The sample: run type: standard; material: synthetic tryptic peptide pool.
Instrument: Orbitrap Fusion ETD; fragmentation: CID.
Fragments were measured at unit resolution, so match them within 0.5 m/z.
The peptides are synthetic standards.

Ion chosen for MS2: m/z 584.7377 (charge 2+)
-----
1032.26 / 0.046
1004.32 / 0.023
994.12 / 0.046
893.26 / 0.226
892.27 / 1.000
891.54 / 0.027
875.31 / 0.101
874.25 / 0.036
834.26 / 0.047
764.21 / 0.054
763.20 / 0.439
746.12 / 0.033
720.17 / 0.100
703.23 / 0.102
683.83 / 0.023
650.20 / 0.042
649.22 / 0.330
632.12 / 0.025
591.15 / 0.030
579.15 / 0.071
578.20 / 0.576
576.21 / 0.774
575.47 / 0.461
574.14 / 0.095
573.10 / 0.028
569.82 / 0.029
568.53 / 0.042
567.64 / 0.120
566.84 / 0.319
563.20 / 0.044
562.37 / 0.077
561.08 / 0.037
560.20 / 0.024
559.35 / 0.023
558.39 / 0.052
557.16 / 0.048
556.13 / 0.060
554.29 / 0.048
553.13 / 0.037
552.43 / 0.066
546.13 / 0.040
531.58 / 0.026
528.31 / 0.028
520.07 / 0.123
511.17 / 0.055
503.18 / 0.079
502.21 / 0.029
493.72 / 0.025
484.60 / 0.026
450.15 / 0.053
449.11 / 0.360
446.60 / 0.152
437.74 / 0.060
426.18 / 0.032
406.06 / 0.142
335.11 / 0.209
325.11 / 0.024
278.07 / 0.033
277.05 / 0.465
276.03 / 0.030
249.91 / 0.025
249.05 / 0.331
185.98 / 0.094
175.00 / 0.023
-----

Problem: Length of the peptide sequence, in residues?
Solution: The peptide is 9 residues long.

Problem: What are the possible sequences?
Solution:
1) FEENAENC[Carbamidomethyl]R (prob. 0.99)

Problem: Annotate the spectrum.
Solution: y1 175.00; a2 249.05; b2 277.05; y5++ 325.11; y2 335.11; b3 406.06; y7++ 446.60; y3 449.11; y3 M+1 450.15; b4-NH3 503.18; y8++ 511.17; b4 520.07; y4-H2O 560.20; y4-NH3 561.08; b5-H2O 573.10; b5-NH3 574.14; prec-H2O++ 575.47; y4 578.20; y4 M+1 579.15; b5 591.15; y5-NH3 632.12; y5 649.22; y5 M+1 650.20; b6-NH3 703.23; b6 720.17; y6-NH3 746.12; y6 763.20; y6 M+1 764.21; b7 834.26; y7-H2O 874.25; y7-NH3 875.31; y7 892.27; y7 M+1 893.26; y8-NH3 1004.32

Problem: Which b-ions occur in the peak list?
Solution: b2, b3, b4, b5, b6 and b7.

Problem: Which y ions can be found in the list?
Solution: y1, y2, y3, y4, y5, y6, y7 and y8.